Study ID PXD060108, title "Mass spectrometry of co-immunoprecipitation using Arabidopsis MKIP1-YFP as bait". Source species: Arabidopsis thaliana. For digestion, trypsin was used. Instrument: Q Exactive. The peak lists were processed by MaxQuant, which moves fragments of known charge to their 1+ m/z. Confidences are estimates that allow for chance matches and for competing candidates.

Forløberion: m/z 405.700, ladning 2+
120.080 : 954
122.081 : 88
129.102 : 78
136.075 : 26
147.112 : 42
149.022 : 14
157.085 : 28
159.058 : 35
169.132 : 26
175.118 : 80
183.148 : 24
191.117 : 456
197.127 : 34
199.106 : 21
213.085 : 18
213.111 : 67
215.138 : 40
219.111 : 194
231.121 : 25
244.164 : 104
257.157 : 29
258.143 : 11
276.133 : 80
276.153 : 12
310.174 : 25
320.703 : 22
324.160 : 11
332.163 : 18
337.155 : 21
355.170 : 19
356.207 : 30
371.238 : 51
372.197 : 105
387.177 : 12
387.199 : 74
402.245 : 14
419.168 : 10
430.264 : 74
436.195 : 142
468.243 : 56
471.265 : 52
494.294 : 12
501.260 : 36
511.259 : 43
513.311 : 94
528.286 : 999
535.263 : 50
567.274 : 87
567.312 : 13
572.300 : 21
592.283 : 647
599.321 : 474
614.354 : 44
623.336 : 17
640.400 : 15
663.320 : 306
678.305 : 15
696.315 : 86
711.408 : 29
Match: FAGVNM(+15.99)R
Match confidence: confident
Modified residues: oxidation on M6
Formula: C34H55N11O10S
Monoisotopic mass: 809.3854 Da
Intensity explained: 74%
Bonds covered: 5 of 6
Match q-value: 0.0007
Observed mass: 809.385 Da
Assignments: [(175.118, "y1"), (436.195, "y3"), (535.263, "y4"), (592.283, "y5"), (663.320, "y6"), (332.163, "y6++"), (219.111, "b2"), (276.133, "b3"), (372.197, "y3-CH4SO"), (419.168, "y3-NH3"), (471.265, "y4-CH4SO"), (528.286, "y5-CH4SO"), (599.321, "y6-CH4SO"), (191.117, "a2"), (120.080, "Imm-F")]